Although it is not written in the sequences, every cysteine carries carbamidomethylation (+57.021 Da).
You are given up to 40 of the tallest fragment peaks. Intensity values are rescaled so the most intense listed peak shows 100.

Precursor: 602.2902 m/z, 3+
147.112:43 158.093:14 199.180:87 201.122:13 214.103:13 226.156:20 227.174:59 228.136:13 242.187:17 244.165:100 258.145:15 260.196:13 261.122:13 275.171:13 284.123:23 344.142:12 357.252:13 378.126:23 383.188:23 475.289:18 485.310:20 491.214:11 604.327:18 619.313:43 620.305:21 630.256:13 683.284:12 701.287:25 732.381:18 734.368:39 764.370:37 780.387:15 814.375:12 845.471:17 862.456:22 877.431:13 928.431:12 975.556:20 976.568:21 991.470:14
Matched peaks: 147.112 is y1 | 275.171 is y2 | 475.289 is y4 | 604.327 is y5 | 764.370 is y6 | 877.431 is y7 | 991.470 is y8 | 284.123 is b3 | 383.188 is b4 | 630.256 is b6 | 701.287 is b7 | 814.375 is b8 | 928.431 is b9 | 258.145 is y2-NH3 | 683.284 is b7-H2O
Assignment: PGEVCSALNLCESLQK (confidence 99%)
Monoisotopic mass: 1803.8495 Da | Share of listed intensity explained: 31% | Backbone bonds with an ion: 11 of 15 | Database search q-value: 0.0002 | Taxon: Homo sapiens | Order taken from the database: P1-E3, C5-S6, S13-L14

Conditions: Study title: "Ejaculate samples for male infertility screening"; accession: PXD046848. Material from Homo sapiens was analysed. Protease: trypsin. Mass spectrometer: Q Exactive HF.